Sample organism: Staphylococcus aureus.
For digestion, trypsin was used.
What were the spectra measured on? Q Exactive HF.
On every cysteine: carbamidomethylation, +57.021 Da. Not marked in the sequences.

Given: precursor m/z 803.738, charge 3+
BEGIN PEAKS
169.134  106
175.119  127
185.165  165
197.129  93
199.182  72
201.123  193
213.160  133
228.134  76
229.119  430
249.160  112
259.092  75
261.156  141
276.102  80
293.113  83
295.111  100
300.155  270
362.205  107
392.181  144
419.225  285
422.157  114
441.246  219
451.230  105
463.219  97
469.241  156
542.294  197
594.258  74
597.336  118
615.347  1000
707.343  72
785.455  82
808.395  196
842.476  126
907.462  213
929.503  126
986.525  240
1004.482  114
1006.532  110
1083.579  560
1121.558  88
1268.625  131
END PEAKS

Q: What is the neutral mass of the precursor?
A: Evaluating 3 × (m/z − 1.00728) gives 2408.192 Da.

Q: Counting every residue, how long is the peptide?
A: Its length is 24 residues.

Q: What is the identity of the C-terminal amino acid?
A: Lysine, i.e. K.

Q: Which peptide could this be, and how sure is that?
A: LDAIYMYEEVVPGSGGLPVGTGGK
Assignment confidence: 99%

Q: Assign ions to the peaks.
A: 615.347 -> y(7); 1083.579 -> y(13); 229.119 -> b(2); 419.225 -> y(5); 300.155 -> b(3); 986.525 -> y(12); 542.294 -> y(13)^2+; 201.123 -> a(2); 469.241 -> int(PGSGGL); 261.156 -> y(3); 842.476 -> y(10); 929.503 -> y(11); 597.336 -> y(7)-18; 422.157 -> int(YEE); 362.205 -> y(4); 169.134 -> int(VP-28); 295.111 -> int(YM); 463.219 -> int(DAIY); 197.129 -> int(VP); 293.113 -> int(YE); 785.455 -> y(9); 228.134 -> int(GGL); 259.092 -> int(EE); 707.343 -> b(6)

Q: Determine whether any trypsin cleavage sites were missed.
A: No site was missed.